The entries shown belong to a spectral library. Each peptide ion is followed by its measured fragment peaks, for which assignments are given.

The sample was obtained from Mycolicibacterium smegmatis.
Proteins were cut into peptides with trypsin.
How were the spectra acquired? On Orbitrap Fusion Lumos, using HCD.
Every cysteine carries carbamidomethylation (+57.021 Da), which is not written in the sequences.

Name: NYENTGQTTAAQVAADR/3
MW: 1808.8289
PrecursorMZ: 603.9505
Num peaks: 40
145.096 59 int TA-28
147.112 53
173.091 73 int TA
175.118 196 y1
200.102 82 int AQ
233.092 70
250.117 493 a2
251.101 80
262.139 134
278.112 271 b2
321.170 113 y6-18^2
361.182 194 y3
407.154 168 b3
432.218 999 y4
487.202 290
496.208 149
502.794 49
523.217 61
531.286 734 y5
531.725 154
607.218 132
642.320 160 y6-17
659.344 585 y6
721.342 57
730.381 831 y7
773.264 57
784.390 85 y8-17
790.305 91
801.417 455 y8
807.321 73 b7
819.458 63
890.355 79 b8-18
891.347 78 b8-17
902.466 237 y9
911.124 54
991.398 52 b9-18
1003.510 200 y10
1181.135 49
1298.379 57
1583.375 58
Match confidence: 99%

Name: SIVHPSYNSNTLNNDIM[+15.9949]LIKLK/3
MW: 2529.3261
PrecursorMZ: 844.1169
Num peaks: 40
173.128 364 a2
178.222 359
201.122 337 b2
235.118 135 int HP
237.134 189 int VH
260.196 244 y2
293.161 120
323.719 116
388.290 629 y3
409.254 301 a4
437.249 818 b4
449.722 117 b8^2
518.741 143
583.263 136
591.779 406 b11-18^2
600.782 485 b11^2
609.347 184 y10^2
614.458 141 y5
634.818 129
697.494 151 y6-64
739.056 119
744.388 156 y19^3
744.720 262 y19^3 13C
746.307 143
761.493 251 y6
823.118 274
874.577 279 y7
898.440 277 b8
985.472 230 b9
989.598 170 y8
1015.549 285 y18-64^2
1047.545 673 y18^2
1048.047 999 y18^2 13C
1099.512 290 b10
1103.654 194 y9
1153.687 303 y10-64
1182.549 246 b11-18
1200.557 247 b11
1217.689 611 y10
1331.771 169
Match confidence: 99%